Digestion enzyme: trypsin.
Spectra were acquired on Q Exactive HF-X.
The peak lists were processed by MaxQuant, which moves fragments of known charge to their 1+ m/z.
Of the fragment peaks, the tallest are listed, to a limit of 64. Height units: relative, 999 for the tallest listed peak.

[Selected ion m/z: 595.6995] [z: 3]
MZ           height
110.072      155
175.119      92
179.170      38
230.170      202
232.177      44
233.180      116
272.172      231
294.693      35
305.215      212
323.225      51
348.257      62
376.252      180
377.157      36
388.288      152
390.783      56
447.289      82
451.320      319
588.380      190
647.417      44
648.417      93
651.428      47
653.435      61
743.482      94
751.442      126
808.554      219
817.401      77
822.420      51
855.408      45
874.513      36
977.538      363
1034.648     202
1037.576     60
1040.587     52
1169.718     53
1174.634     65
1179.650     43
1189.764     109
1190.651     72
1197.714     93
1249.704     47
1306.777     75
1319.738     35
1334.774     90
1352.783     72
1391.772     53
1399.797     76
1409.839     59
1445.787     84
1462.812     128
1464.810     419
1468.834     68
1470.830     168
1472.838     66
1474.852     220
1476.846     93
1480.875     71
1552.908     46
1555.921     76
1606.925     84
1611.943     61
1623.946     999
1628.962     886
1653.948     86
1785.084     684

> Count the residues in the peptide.
Length: 7 residues.

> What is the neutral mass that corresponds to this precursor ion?
Computed: 1784.077 Da. Method: (m/z − 1.00728) × 3.

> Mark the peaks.
451.320 y1, 588.380 y2, 294.693 y2^2, 751.442 y3, 977.538 y5, 1409.839 y6, 376.252 b1, 808.554 b2, 1034.648 b4, 1197.714 b5, 1334.774 b6, 348.257 a1, 1169.718 a5, 1306.777 a6, 1785.084 parent, 110.072 imm. H, 305.215 tag ion

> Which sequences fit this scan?
[TMTpro]-AK[TMTpro]PEYHK[TMTpro], probability 0.98

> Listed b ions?
b1, b2, b4, b5 and b6.